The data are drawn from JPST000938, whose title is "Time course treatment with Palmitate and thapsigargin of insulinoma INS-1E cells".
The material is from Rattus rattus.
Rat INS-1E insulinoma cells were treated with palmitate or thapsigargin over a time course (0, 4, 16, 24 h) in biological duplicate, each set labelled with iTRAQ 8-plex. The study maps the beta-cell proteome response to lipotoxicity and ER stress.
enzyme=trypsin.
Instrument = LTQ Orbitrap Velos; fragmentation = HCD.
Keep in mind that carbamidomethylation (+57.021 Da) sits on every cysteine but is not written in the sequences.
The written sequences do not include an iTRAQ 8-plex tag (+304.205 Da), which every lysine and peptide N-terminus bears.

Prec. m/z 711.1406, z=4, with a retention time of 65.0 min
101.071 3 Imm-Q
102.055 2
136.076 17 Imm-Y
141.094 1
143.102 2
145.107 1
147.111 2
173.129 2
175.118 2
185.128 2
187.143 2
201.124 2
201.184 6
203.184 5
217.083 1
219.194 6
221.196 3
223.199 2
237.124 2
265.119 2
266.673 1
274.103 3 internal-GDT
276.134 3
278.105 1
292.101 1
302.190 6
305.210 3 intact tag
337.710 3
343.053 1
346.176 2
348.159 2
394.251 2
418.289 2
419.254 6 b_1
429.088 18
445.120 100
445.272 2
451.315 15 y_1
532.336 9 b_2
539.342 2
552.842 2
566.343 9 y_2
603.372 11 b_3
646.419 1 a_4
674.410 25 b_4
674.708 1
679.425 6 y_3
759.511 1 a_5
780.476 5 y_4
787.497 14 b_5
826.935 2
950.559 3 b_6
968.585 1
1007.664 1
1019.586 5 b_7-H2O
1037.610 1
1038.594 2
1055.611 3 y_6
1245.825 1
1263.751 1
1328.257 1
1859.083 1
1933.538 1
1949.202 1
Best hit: NLAALYSIGDTYTVFQTLDK - 0.99
Calculated mass: 2840.5421 Da; Precursor mass error: -3.1 ppm; Matched intensity: 40%; Bonds covered: 11 of 19; Stretches of unproven order: S7-V14, F15-Q16